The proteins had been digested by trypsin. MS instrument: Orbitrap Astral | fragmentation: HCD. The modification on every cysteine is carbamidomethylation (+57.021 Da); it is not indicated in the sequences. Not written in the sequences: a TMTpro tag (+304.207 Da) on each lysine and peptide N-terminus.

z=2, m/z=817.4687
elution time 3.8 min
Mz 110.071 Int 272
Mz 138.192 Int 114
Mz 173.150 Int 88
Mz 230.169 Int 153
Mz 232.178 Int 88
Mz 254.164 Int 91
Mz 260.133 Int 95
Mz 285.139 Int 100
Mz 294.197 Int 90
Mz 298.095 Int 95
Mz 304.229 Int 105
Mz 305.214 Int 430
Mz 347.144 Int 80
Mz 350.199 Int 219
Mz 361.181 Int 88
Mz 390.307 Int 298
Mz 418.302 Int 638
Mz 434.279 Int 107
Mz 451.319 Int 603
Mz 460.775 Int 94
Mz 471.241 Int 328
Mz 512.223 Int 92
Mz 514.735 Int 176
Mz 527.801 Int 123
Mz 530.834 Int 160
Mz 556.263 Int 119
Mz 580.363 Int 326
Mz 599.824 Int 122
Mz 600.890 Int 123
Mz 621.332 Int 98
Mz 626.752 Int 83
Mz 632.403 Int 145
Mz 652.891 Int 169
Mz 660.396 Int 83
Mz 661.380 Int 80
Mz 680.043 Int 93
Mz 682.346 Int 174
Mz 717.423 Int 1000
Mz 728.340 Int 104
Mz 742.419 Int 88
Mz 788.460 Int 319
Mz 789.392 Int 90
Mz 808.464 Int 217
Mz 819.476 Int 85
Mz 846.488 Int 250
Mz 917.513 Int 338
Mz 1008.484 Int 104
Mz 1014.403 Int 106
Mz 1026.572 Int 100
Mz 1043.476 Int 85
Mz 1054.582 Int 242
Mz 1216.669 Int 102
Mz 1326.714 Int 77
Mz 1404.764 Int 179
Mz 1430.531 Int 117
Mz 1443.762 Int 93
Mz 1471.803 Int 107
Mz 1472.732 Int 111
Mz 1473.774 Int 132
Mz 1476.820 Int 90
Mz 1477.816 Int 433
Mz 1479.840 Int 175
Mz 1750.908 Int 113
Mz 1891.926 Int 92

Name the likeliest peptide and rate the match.
LQNWAHEK (high, 99%)

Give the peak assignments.
110.071	immonium H
305.214	cleaved tag
390.307	a1+
418.302	b1+
451.319	y1+
527.801	b6++
580.363	y2+
599.824	y7-H2O++
632.403	a3+
660.396	b3+
717.423	y3+
788.460	y4+
808.464	parent-H2O++
846.488	b4+
917.513	b5+
1054.582	b6+

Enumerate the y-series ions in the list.
y1, y2, y3 and y4.